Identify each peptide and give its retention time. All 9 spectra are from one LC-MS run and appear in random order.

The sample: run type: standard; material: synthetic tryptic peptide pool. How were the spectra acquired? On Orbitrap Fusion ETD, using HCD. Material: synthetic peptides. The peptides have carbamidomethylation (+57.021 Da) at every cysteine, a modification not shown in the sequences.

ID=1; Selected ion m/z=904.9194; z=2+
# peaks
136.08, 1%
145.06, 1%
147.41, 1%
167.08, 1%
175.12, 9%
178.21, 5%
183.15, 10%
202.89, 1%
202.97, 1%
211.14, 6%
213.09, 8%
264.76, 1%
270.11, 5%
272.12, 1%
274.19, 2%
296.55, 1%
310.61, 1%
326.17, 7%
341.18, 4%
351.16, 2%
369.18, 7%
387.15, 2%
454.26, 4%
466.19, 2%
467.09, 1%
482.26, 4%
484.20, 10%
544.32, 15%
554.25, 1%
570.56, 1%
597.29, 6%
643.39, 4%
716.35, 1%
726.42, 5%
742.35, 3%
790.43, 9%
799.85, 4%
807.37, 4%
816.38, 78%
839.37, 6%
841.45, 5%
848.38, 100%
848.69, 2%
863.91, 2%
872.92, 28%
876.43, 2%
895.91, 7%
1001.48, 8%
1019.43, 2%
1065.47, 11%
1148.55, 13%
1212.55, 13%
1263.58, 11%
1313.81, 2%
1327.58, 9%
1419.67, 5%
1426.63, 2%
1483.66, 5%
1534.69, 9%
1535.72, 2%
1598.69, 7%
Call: LPN(+0.98)GVDFCDM(+15.99)VGNVVR (99%)
Peak labels:
mz,ion
175.12,y1
183.15,a2
211.14,b2
213.09,int PN(+0.98)
270.11,int PN(+0.98)G
272.12,int N(+0.98)GV
274.19,y2
326.17,b3
369.18,int PN(+0.98)GV
387.15,int N(+0.98)GVD
454.26,a5
482.26,b5
484.20,int PN(+0.98)GVD
544.32,y5
597.29,b6
643.39,y6
726.42,y7-CH4SO
742.35,y13++
790.43,y7
799.85,y14++
816.38,y15-CH4SO++
839.37,y15-H2O++
841.45,y8-CH4SO
848.38,y15++
872.92,precursor-CH4SO++
895.91,precursor-H2O++
1001.48,y9-CH4SO
1019.43,b9
1065.47,y9
1148.55,y10-CH4SO
1212.55,y10
1263.58,y11-CH4SO
1327.58,y11
1419.67,y13-CH4SO
1426.63,y12
1483.66,y13
1534.69,y14-CH4SO
1535.72,y14-CH4SO isotope
1598.69,y14
Retention time: 40.4 min

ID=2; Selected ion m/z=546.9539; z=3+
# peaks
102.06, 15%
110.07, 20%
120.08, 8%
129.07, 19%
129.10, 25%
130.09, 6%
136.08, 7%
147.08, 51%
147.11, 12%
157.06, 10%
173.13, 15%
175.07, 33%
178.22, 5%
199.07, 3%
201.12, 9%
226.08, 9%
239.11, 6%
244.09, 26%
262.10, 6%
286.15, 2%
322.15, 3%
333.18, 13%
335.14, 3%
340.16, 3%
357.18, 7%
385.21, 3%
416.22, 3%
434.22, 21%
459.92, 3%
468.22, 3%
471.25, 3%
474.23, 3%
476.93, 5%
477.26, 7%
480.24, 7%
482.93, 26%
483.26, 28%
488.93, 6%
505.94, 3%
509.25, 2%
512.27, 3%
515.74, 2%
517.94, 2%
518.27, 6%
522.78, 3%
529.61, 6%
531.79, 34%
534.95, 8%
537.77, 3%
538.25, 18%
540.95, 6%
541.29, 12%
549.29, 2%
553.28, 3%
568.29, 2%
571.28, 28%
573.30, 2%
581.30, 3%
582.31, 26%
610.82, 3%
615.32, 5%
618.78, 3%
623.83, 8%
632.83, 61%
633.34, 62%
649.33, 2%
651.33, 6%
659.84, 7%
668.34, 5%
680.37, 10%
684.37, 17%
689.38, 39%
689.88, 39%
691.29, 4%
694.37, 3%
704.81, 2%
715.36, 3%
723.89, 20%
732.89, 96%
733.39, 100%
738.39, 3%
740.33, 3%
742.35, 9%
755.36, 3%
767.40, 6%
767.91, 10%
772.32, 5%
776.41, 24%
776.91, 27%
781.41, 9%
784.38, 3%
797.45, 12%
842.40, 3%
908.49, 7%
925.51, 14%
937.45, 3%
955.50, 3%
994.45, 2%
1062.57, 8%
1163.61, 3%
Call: SSSLTTHQIIHTGEK (99%)
Peak labels:
mz,ion
102.06,E immonium
110.07,H immonium
129.10,y1-H2O
130.09,y1-NH3
147.08,a2
147.11,y1
157.06,b2-H2O
173.13,int SL-CO
175.07,b2
201.12,int SL
239.11,int TH
244.09,b3-H2O
262.10,b3
286.15,y5++
322.15,int TTH-H2O
333.18,y3
340.16,int TTH
357.18,b4-H2O
416.22,y4-H2O
434.22,y4
459.92,y12+++
468.22,int TTHQ
488.93,y13+++
517.94,y14+++
522.78,y9-H2O++
531.79,y9++
540.95,precursor-H2O+++
553.28,y5-H2O
571.28,y5
573.30,y10-H2O++
582.31,y10++
623.83,y11-H2O++
632.83,y11++
633.34,y11++ isotope
680.37,y12-H2O++
684.37,y6
689.38,y12++
689.88,y12++ isotope
723.89,y13-H2O++
732.89,y13++
733.39,y13++ isotope
767.40,y14-H2O++
767.91,y14-NH3++
776.41,y14++
776.91,y14++ isotope
797.45,y7
842.40,b8
908.49,y8-NH3
925.51,y8
1062.57,y9
1163.61,y10
Retention time: 19.2 min

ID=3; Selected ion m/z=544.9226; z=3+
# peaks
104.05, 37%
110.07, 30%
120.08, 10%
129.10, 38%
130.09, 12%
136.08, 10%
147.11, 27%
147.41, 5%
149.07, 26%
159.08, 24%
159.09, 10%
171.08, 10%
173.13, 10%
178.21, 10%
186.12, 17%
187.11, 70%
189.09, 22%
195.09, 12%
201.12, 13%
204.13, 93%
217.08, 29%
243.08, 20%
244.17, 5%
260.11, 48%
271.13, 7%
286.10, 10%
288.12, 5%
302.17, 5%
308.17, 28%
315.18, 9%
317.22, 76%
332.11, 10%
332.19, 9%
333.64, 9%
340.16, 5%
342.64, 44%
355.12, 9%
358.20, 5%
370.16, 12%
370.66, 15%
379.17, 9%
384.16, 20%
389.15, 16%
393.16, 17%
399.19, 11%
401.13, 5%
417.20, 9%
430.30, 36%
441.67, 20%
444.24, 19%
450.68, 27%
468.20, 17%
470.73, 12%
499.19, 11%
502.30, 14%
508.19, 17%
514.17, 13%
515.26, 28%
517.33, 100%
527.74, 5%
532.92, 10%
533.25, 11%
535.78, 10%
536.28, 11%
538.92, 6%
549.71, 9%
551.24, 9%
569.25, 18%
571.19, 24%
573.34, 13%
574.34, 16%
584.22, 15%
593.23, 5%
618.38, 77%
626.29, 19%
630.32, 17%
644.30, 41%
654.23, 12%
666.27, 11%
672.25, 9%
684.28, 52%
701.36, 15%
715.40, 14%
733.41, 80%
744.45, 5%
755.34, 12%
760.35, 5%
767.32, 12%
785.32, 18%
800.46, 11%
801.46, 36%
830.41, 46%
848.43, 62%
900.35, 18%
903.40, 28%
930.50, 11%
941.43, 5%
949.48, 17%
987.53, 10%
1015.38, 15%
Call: LGHCTDTDDTSLLGK (99%)
Peak labels:
mz,ion
110.07,H immonium
129.10,y1-H2O
130.09,y1-NH3
147.11,y1
171.08,int TS-H2O
173.13,int SL-CO
186.12,y2-H2O
187.11,y2-NH3
189.09,int TS
195.09,int GH
201.12,int SL
204.13,y2
217.08,int TD
302.17,int TSL
308.17,b3
317.22,y3
332.11,int DTD
333.64,b6-H2O++
342.64,b6++
355.12,int GHC
358.20,y7-H2O++
384.16,b7-H2O++
393.16,b7++
417.20,int DTSL
430.30,y4
441.67,b8-H2O++
450.68,b8++
468.20,b4
499.19,b9-H2O++
508.19,b9++
514.17,int HCTD
517.33,y5
538.92,precursor-H2O+++
549.71,b10-H2O++
551.24,b5-H2O
569.25,b5
593.23,b11-H2O++
618.38,y6
666.27,b6-H2O
684.28,b6
715.40,y7-H2O
733.41,y7
767.32,b7-H2O
785.32,b7
848.43,y8
900.35,b8
949.48,y9
1015.38,b9
Retention time: 25.3 min

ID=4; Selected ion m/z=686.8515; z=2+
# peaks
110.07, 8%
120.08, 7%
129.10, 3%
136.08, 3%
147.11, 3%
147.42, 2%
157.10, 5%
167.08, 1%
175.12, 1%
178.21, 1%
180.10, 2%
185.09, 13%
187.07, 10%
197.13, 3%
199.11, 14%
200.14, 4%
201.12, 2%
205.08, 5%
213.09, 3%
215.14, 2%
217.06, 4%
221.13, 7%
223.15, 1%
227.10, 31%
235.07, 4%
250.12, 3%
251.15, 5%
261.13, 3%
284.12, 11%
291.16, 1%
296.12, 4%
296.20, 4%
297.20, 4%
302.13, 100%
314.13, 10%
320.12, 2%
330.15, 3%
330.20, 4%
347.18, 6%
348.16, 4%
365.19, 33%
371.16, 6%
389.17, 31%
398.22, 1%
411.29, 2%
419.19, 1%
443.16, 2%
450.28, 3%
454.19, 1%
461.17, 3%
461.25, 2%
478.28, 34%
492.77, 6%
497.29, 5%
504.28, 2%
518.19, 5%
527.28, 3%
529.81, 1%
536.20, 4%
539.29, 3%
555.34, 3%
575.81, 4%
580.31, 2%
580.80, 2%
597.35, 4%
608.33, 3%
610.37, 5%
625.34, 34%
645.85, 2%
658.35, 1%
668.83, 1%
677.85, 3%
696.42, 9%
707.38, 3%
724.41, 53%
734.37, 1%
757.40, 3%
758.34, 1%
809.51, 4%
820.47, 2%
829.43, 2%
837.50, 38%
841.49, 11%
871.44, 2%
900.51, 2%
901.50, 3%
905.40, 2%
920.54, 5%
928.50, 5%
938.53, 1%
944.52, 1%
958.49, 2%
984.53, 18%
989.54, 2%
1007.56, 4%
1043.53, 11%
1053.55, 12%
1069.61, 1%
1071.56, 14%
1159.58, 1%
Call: NLHIFVIM(+15.99)SPEG (99%)
Peak labels:
mz,ion
110.07,H immonium
120.08,F immonium
157.10,int SP-CO
167.08,int SP-H2O
185.09,int SP
187.07,y2-H2O
199.11,int PE-CO
200.14,a2
205.08,y2
217.06,int M(+15.99)S-H2O
223.15,int LH-CO
227.10,int PE
235.07,int M(+15.99)S
251.15,int LH
261.13,int IM(+15.99)
284.12,y3-H2O
296.12,int SPE-H2O
302.13,y3
314.13,int SPE
330.15,int IM(+15.99)S-H2O
347.18,b3-H2O
348.16,int IM(+15.99)S
365.19,b3
371.16,y4-H2O
389.17,y4
398.22,int HIF
450.28,a4
461.17,int M(+15.99)SPE
461.25,b4-NH3
478.28,b4
492.77,b8++
497.29,int HIFV
518.19,y5-H2O
527.28,b9-H2O++
536.20,y5
575.81,b10-H2O++
597.35,a5
625.34,b5
696.42,a6
707.38,b6-NH3
724.41,b6
809.51,a7
820.47,b7-NH3
837.50,b7
920.54,b8-CH4SO
984.53,b8
1007.56,b9-CH4SO
1053.55,b9-H2O
1071.56,b9
Retention time: 43.7 min

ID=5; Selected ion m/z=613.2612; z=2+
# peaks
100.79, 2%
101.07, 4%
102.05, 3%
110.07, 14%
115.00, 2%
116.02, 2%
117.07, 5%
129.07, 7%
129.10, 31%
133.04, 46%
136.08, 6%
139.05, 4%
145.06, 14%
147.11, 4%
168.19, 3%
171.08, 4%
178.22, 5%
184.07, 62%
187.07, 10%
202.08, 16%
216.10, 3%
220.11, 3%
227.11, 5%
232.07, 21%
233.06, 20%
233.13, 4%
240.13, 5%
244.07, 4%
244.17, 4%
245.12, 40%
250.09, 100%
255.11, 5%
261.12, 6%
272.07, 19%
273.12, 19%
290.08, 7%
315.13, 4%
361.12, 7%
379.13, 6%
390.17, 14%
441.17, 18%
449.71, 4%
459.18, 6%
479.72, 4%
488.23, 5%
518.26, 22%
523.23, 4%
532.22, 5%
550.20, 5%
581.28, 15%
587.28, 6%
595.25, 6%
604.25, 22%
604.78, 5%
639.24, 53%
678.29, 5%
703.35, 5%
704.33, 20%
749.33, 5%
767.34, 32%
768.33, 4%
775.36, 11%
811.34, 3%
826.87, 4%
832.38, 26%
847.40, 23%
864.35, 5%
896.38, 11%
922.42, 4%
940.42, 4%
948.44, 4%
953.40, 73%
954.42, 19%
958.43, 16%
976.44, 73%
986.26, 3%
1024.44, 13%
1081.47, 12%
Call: GSGAGEKPYECA (99%)
Peak labels:
mz,ion
101.07,int GA-CO
102.05,E immonium
117.07,a2
129.07,int GA
133.04,C(cam) immonium
136.08,Y immonium
145.06,b2
184.07,b3-H2O
187.07,int GE
202.08,b3
216.10,int SGA
232.07,y2-H2O
233.13,int PY-CO
245.12,a4
250.09,y2
255.11,b4-H2O
261.12,int PY
272.07,int EC-H2O
273.12,b4
290.08,int EC
315.13,int GAGE
361.12,y3-H2O
379.13,y3
390.17,int PYE
441.17,b6-H2O
459.18,b6
479.72,b10-H2O++
518.26,int EKPY
532.22,y10-H2O++
550.20,int PYEC
587.28,b7
604.25,precursor-H2O++
639.24,y5
749.33,y6-H2O
767.34,y6
847.40,b9
896.38,y7
948.44,a10
953.40,y8
958.43,b10-H2O
976.44,b10
1024.44,y9
1081.47,y10
Retention time: 15.9 min

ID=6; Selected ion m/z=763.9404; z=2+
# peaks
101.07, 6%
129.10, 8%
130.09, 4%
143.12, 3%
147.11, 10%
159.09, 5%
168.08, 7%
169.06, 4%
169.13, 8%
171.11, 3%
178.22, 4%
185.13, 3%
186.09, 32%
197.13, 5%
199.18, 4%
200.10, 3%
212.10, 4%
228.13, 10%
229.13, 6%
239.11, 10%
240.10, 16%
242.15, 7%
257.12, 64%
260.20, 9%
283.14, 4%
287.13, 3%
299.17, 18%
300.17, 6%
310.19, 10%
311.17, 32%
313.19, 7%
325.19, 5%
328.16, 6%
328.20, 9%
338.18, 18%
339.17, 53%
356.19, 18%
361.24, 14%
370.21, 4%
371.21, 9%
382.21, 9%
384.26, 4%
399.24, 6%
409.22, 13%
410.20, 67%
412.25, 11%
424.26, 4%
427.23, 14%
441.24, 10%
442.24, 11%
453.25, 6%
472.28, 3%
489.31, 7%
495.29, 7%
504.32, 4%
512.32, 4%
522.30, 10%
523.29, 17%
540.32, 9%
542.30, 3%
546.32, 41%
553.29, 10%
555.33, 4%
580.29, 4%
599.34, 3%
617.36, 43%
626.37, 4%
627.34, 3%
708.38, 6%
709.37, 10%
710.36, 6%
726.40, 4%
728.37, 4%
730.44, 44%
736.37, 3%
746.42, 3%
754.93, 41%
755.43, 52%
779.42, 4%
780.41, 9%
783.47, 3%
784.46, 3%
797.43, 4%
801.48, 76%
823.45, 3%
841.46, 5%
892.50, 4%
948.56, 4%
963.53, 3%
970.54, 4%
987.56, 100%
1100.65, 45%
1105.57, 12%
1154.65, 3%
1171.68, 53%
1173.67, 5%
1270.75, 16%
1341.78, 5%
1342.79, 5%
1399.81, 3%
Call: QGAVALWALAGQTLK (99%)
Peak labels:
mz,ion
101.07,a1
129.10,y1-H2O
130.09,y1-NH3
143.12,int AV-CO
147.11,y1
159.09,W immonium
168.08,b2-H2O
169.06,b2-NH3
171.11,int AV
185.13,int AL
186.09,b2
228.13,int GAV
229.13,a3
239.11,b3-H2O
240.10,b3-NH3
242.15,int AVA
257.12,b3
260.20,y2
287.13,int GQT
299.17,int GAVA
300.17,int LW
313.19,int ALAG
328.20,a4
338.18,b4-H2O
339.17,b4-NH3
356.19,b4
361.24,y3
370.21,int LAGQ
371.21,int ALW
399.24,a5
409.22,b5-H2O
410.20,b5-NH3
427.23,b5
442.24,int ALWA
472.28,y4-NH3
489.31,y4
512.32,a6
522.30,b6-H2O
523.29,b6-NH3
540.32,b6
546.32,y5
617.36,y6
708.38,b7-H2O
709.37,b7-NH3
710.36,b7-NH3 isotope
726.40,b7
730.44,y7
754.93,precursor-H2O++
755.43,precursor-H2O++ isotope
779.42,b8-H2O
780.41,b8-NH3
783.47,y8-H2O
784.46,y8-NH3
797.43,b8
801.48,y8
892.50,b9-H2O
963.53,b10-H2O
970.54,y9-NH3
987.56,y9
1100.65,y10
1154.65,y11-NH3
1171.68,y11
1270.75,y12
1341.78,y13
1342.79,y13 isotope
Retention time: 50.1 min

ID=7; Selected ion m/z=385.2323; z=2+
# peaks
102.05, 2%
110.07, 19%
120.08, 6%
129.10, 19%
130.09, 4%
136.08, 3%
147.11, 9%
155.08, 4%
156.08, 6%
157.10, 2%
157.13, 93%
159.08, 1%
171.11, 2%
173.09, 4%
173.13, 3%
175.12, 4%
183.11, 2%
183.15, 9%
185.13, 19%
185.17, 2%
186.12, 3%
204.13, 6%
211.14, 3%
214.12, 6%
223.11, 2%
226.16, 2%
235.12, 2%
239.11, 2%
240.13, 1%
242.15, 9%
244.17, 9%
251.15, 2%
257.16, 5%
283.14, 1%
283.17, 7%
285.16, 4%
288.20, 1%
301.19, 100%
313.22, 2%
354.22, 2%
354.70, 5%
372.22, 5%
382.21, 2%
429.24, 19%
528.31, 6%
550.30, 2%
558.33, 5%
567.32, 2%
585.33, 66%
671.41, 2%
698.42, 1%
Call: AIGVGAPGK (99%)
Peak labels:
mz,ion
129.10,y1-H2O
130.09,y1-NH3
147.11,y1
155.08,int PG
157.10,int GV
157.13,a2
171.11,int IG
185.13,b2
186.12,y2-H2O
204.13,y2
214.12,int GVG
242.15,b3
283.14,int GAPG
283.17,y3-H2O
285.16,int GVGA
301.19,y3
354.22,y4-H2O
372.22,y4
429.24,y5
528.31,y6
585.33,y7
698.42,y8
Retention time: 18.7 min

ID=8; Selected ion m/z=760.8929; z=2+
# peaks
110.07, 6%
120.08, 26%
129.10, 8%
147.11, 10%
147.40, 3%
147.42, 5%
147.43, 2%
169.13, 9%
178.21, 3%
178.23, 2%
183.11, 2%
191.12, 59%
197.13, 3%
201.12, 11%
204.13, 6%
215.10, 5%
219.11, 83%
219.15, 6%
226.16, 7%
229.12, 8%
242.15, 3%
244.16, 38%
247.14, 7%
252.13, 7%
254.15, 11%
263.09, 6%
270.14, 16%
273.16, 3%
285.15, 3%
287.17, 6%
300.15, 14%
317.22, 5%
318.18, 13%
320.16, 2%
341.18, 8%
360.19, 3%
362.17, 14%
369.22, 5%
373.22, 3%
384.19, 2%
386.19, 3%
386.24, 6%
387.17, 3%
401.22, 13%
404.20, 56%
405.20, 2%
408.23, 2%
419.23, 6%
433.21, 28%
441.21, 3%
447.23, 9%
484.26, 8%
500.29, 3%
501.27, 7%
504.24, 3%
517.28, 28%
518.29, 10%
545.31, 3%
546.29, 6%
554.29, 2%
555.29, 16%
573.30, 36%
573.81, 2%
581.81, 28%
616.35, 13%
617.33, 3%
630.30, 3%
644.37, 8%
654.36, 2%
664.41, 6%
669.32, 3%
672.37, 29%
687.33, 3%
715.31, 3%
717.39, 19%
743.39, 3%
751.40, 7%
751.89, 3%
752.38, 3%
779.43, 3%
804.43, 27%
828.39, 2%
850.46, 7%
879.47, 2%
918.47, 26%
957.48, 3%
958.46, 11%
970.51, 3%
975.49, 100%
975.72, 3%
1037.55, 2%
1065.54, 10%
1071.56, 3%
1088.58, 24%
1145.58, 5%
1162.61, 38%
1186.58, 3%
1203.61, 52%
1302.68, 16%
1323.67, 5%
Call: AFVDLGNSTVICPK (99%)
Peak labels:
mz,ion
120.08,F immonium
129.10,y1-H2O
147.11,y1
183.11,int TV-H2O
191.12,a2
201.12,int TV
215.10,int VD
219.11,b2
219.15,int FV-CO
226.16,y2-H2O
229.12,int DL
244.16,y2
247.14,int FV
285.15,int LGN
318.18,b3
362.17,int FVD
386.19,y3-H2O
387.17,y3-NH3
404.20,y3
405.20,y3 isotope
433.21,b4
517.28,y4
518.29,a5
546.29,b5
616.35,y5
717.39,y6
751.89,precursor-H2O++
752.38,precursor-NH3++
804.43,y7
918.47,y8
957.48,y9-H2O
958.46,y9-NH3
975.49,y9
1071.56,y10-NH3
1088.58,y10
1186.58,y11-NH3
1203.61,y11
1302.68,y12
Retention time: 39.0 min

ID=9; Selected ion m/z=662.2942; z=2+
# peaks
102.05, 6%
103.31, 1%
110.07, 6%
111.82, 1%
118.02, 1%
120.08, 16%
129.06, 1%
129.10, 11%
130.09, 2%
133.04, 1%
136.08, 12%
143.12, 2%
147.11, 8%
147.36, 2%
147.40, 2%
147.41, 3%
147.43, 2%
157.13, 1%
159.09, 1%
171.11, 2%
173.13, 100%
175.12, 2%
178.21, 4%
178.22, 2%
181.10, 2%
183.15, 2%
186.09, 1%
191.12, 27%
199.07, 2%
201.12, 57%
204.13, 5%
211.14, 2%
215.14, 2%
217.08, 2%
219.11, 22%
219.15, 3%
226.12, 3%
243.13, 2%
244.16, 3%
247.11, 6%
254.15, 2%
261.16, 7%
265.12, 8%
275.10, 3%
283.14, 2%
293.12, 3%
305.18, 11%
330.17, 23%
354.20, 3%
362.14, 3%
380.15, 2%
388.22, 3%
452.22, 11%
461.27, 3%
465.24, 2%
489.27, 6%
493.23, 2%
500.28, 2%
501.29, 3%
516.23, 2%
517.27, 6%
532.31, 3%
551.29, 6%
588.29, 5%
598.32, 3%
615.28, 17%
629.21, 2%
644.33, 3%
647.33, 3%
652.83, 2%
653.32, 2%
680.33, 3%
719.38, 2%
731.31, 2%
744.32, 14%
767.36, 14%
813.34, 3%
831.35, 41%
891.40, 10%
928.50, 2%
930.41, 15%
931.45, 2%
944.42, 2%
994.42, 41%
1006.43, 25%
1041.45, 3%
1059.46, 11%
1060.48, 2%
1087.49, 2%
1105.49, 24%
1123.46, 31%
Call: SLEYSEYM(+15.99)TGK (99%)
Peak labels:
mz,ion
102.05,E immonium
129.10,y1-H2O
130.09,y1-NH3
136.08,Y immonium
147.11,y1
173.13,a2
199.07,int SE-H2O
201.12,b2
204.13,y2
215.14,int LE-CO
217.08,int SE
243.13,int LE
265.12,int EY-CO
275.10,int EY-H2O
293.12,int EY
305.18,y3
330.17,b3
362.14,int EYS-H2O
380.15,int EYS
388.22,y4-CH4SO
452.22,y4
465.24,a4
493.23,b4
551.29,y5-CH4SO
615.28,y5
680.33,y6-CH4SO
744.32,y6
767.36,y7-CH4SO
813.34,y7-H2O
831.35,y7
930.41,y8-CH4SO
994.42,y8
1059.46,y9-CH4SO
1123.46,y9
Retention time: 24.0 min